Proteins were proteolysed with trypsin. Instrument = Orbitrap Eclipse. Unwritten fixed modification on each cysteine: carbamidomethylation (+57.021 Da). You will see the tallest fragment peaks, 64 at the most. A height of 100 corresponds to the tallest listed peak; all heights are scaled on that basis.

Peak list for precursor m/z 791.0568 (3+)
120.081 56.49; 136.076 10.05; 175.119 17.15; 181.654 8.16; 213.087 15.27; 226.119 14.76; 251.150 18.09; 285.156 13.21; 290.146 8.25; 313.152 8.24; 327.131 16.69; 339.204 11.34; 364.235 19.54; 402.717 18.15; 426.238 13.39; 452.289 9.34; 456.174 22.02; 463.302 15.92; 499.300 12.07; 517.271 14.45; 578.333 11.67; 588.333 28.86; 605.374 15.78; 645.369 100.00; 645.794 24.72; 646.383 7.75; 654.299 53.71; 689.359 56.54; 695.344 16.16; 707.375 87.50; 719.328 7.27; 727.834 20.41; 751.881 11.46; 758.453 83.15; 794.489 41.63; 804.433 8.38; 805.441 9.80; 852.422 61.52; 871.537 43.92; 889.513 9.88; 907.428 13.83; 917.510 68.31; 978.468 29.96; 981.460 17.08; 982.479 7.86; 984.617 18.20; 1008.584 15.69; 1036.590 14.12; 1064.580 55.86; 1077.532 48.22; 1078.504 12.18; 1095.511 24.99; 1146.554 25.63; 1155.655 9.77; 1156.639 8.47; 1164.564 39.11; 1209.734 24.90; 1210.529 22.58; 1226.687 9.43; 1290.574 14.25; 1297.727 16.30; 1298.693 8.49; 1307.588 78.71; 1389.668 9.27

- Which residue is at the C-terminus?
  R = arginine.

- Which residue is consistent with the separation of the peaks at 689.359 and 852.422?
  A difference of 163.063 is observed; it matches tyrosine (Y), residue mass 163.063.

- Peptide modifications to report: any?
  No, none to report.

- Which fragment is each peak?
  175.12 (y1 +R), 290.15 (y2 +D), 517.27 (y4 +NI), 689.36 (y6 +TA), 852.42 (y7 +Y), 981.46 (y8 +E), 1095.51 (y9 +N), 1210.53 (y10 +D), 1307.59 (y11 +P), 654.30 (y11^2), 727.83 (y12^2 +F), 251.15 (b2 +LH), 364.24 (b3 +L), 463.30 (b4 +V), 578.33 (b5 +D), 707.38 (b6 +E), 804.43 (b7 +P), 402.72 (b7^2), 917.51 (b8 +L), 1064.58 (b9 +F), 1290.57 (y11-NH3), 889.51 (a8), 1036.59 (a9), 213.09 (int. PD), 327.13 (int. PDN), 456.17 (int. PDNE), 120.08 (F immonium), 136.08 (Y immonium)

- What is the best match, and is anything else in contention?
  * LHLVDEPLFPDNEYTANIDR (secure)
Probably co-isolated: GEQLVHDGAAVSPGALLIGGTVVGR (3+), giving 645.37 (y7), 758.45 (y8), 871.54 (y9), 907.43 (b9), 978.47 (b10), 984.62 (y10), 1077.53 (b11), 1164.56 (b12), 1209.73 (y13)